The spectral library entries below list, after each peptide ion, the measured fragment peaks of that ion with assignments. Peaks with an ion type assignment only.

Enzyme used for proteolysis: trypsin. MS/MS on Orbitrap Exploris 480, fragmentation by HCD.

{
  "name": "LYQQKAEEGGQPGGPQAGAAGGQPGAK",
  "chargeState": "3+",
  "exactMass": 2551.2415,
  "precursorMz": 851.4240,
  "ms2": {"101.072": [1258, "imm(Q)"], "129.104": [476, "y1-H2O"], "136.076": [503, "imm(Y)"], "212.104": [882, "int(PGG)"], "226.121": [788, "int(QP)"], "249.161": [952, "a2"], "277.157": [450, "b2"], "372.226": [4865, "y4"], "405.217": [485, "b3"], "437.217": [1507, "int(PGGPQ)"], "508.256": [1217, "int(PGGPQA)"], "533.274": [584, "b4"], "546.778": [462, "y13-NH3++"], "555.293": [2086, "y13++"], "614.329": [1963, "y7"], "616.792": [453, "b11++"], "652.322": [1181, "y16-NH3++"], "660.839": [9999, "y16++"], "685.365": [2507, "y8"], "756.401": [1441, "y9"], "813.425": [5588, "y10"], "861.455": [1187, "b7"], "884.459": [3710, "y11"], "990.483": [867, "b8"], "1104.551": [568, "b10"], "1109.575": [1452, "y13"], "1214.593": [714, "b11-H2O"], "1215.584": [733, "b11-NH3"], "1223.611": [1003, "y15"], "1232.590": [3541, "b11"], "1320.685": [1228, "y16"], "1321.687": [1399, "y16 isotope"], "1443.693": [1179, "b14"]}
}
Probability: 99%

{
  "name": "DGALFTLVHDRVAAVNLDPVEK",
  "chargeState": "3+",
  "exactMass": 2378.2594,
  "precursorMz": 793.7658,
  "ms2": {"110.073": [1973, "imm(H)"], "120.081": [3145, "imm(F)"], "129.103": [3511, "y1-H2O"], "130.087": [791, "y1-NH3"], "147.114": [1871, "y1"], "169.135": [776, "int(PV-CO)"], "171.115": [941, "int(VA)"], "173.057": [2587, "b2"], "197.130": [850, "int(PV)"], "244.095": [9439, "b3"], "258.147": [1566, "y2-H2O"], "276.156": [1654, "y2"], "326.172": [1280, "int(LDP)"], "357.179": [2140, "b4"], "440.214": [700, "int(NLDP)"], "472.280": [9999, "y4"], "712.734": [935, "y19+++"], "733.897": [1178, "b14++"], "781.918": [2646, "y14++"], "814.434": [1329, "y7"], "831.458": [2729, "y15++"], "840.459": [1797, "b16++"], "888.005": [1898, "y16++"], "938.525": [6648, "y17++"], "954.512": [2095, "b9"], "1012.061": [7876, "y18++"]}
}
Probability: 99%

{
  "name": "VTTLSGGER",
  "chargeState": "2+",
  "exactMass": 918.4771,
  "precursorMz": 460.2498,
  "ms2": {"173.130": [3105, "a2"], "175.120": [9999, "y1"], "183.114": [950, "b2-H2O"], "201.124": [1323, "b2"], "284.162": [1208, "b3-H2O"], "343.178": [1156, "y3-H2O"], "418.203": [1229, "y4"], "451.738": [732, "p-NH3++"], "505.238": [6679, "y5"], "618.326": [2937, "y6"], "719.371": [6409, "y7"], "820.428": [2533, "y8"]}
}
Probability: 99%

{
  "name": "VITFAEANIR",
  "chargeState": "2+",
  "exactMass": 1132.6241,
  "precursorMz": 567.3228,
  "ms2": {"120.081": [601, "imm(F)"], "175.120": [864, "y1"], "185.166": [6025, "a2"], "187.145": [137, "int(IT-CO)"], "197.129": [150, "int(IT-H2O)"], "201.089": [115, "int(AE)"], "213.161": [2595, "b2"], "215.141": [309, "int(IT)"], "219.113": [169, "int(FA)"], "221.130": [2066, "int(TF-CO)"], "231.113": [106, "int(TF-H2O)"], "249.125": [691, "int(TF)"], "288.203": [143, "y2"], "296.198": [535, "b3-H2O"], "314.209": [764, "b3"], "320.162": [273, "int(TFA)"], "402.248": [300, "y3"], "410.722": [171, "y7++"], "443.266": [200, "b4-H2O"], "449.205": [101, "int(TFAE)"], "456.263": [116, "y4-NH3"], "461.248": [105, "y8++"], "473.286": [1363, "y4"], "508.784": [278, "y9-H2O++"], "558.318": [233, "p-H2O++"], "558.812": [254, "p-NH3++"], "602.329": [2063, "y5"], "656.337": [108, "y6-NH3"], "673.366": [5512, "y6"], "820.435": [3593, "y7"], "903.470": [254, "y8-H2O"], "921.484": [9999, "y8"], "1034.567": [378, "y9"]}
}
Probability: 99%